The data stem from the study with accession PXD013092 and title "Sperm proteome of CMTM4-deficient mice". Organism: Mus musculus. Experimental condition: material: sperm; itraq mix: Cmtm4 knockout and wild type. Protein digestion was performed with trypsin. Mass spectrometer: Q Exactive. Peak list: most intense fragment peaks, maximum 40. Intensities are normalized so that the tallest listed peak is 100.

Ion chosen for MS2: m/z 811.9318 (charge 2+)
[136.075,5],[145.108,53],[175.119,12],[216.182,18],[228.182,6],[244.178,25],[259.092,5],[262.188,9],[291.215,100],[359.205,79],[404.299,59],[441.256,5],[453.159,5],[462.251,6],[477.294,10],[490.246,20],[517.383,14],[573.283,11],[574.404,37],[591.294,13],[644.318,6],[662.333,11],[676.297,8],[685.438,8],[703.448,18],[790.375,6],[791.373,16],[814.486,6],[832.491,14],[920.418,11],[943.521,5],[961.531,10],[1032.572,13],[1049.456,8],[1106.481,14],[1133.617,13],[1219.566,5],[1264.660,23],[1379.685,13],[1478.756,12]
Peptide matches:
1) [iTRAQ4plex]-VN[Deamidated]MTAEEEGLLK[iTRAQ4plex] (99%)
Modified residues: an iTRAQ 4-plex tag on the N-terminus, deamidation on N2 and an iTRAQ 4-plex tag on K12; Elemental formula: C64[13C]6H119N15[15N]2O24S; Monoisotopic mass: 1621.8477 Da; Matched intensity: 89%; Bonds covered: 11 of 11; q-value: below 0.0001; From protein: L-lactate dehydrogenase C chain (Ldhc, P00342); Residues: 306-317; Order taken from the database: none
Fragment annotation: y_1 at 291.215, y_2 at 404.299, y_3 at 517.383, y_4 at 574.404, y_5 at 703.448, y_6 at 832.491, y_7 at 961.531, y_8 at 1032.572, y_9 at 1133.617, y_10 at 1264.660, y_11 at 1379.685, b_1 at 244.178, b_2 at 359.205, b_3 at 490.246, b_4 at 591.294, b_5 at 662.333, b_6 at 791.373, b_7 at 920.418, b_8 at 1049.456, b_9 at 1106.481, b_10 at 1219.566, y_5-H2O at 685.438, y_6-H2O at 814.486, y_7-H2O at 943.521, b_4-H2O at 573.283, b_5-H2O at 644.318, a_1 at 216.182, a_3 at 462.251, internal EE at 259.092, whole tag at 145.108